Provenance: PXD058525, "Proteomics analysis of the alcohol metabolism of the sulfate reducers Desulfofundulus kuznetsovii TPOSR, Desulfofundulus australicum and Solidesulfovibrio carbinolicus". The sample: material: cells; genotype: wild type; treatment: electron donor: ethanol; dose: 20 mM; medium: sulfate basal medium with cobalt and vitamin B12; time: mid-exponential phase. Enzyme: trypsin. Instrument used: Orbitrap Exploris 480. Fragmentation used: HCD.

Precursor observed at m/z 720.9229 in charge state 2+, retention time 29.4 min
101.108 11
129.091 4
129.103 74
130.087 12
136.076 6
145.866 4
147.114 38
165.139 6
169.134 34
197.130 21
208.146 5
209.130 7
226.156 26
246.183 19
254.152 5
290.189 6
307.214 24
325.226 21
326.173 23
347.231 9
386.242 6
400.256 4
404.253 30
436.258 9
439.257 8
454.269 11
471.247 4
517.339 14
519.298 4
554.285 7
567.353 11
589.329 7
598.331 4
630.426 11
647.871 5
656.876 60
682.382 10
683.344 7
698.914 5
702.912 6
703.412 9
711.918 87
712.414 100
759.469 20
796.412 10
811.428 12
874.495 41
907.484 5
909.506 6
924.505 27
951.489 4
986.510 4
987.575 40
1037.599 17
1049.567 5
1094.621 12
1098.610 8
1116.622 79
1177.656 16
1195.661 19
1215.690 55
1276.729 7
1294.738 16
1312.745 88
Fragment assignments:
- 147.114: y1 +K
- 246.183: y2 +V
- 347.231: y3 +T
- 404.253: y4 +G
- 517.339: y5 +L
- 630.426: y6 +L
- 759.469: y7 +E
- 874.495: y8 +D
- 987.575: y9 +I
- 1116.622: y10 +E
- 1215.690: y11 +V
- 1312.745: y12 +P
- 656.876: y12^2
- 226.156: b2 +KP
- 325.226: b3 +V
- 454.269: b4 +E
- 567.353: b5 +I
- 682.382: b6 +D
- 811.428: b7 +E
- 924.505: b8 +L
- 1037.599: b9 +L
- 519.298: b9^2
- 1094.621: b10 +G
- 1195.661: b11 +T
- 598.331: b11^2
- 1294.738: b12 +V
- 647.871: b12^2
- 129.103: y1-H2O
- 130.087: y1-NH3
- 386.242: y4-H2O
- 1098.610: y10-H2O
- 208.146: b2-H2O
- 209.130: b2-NH3
- 307.214: b3-H2O
- 436.258: b4-H2O
- 907.484: b8-NH3
- 1177.656: b11-H2O
- 589.329: b11-H2O^2
- 1276.729: b12-H2O
- 101.108: a1
- 711.918: parent-H2O^2
- 712.414: parent-NH3^2
- 169.134: internal PV-CO
- 197.130: internal PV
- 326.173: internal PVE
- 439.257: internal PVEI
- 471.247: internal IDEL
- 554.285: internal PVEID
Candidate sequences:
- KPVEIDELLGTVK: 99%
Modifications: none
Error: +5.3 ppm
Share of listed intensity explained: 93%
From protein: Response regulator (C3Y92_02655, A0A4P6HGV2)
Observed mass: 1439.831 Da